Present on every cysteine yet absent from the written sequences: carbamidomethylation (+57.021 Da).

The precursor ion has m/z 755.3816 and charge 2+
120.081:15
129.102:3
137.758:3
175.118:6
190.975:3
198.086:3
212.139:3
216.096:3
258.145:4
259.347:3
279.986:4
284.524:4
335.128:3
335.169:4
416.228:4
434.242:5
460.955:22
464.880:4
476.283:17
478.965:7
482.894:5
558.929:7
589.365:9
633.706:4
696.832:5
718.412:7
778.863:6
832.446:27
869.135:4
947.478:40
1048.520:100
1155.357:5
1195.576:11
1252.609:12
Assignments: [(175.118, "y1"), (476.283, "y4"), (589.365, "y5"), (718.412, "y6"), (832.446, "y7"), (947.478, "y8"), (1048.520, "y9"), (1195.576, "y10"), (1252.609, "y11"), (258.145, "b3"), (696.832, "y13-H2O^2+"), (129.102, "a2"), (198.086, "internal-GTG-H2O"), (216.096, "internal-GTG"), (120.081, "imm. F")]
Suggested sequence: VGTGFTDNELSTIR
Estimated probability: 99%
Elemental formula: C64H104N18O24 | Calculated mass: 1508.7471 Da | Matched intensity: 72% | Cleavages seen: 9 of 13 | Order taken from the database: V1-T3, S11-I13

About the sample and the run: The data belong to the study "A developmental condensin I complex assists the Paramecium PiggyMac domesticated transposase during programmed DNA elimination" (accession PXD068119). Organism(s): Paramecium tetraurelia. The study asks how the Paramecium PiggyMac (Pgm) domesticated transposase and its PgmL partners are targeted during programmed DNA elimination. Proximity labelling proteomes of Pgm and PgmL4a revealed condensin I subunits, and immunoprecipitations of a developmental condensin tested its physical links to the cleavage machinery. Proteins were digested with trypsin. Instrument for these spectra: timsTOF Pro 2.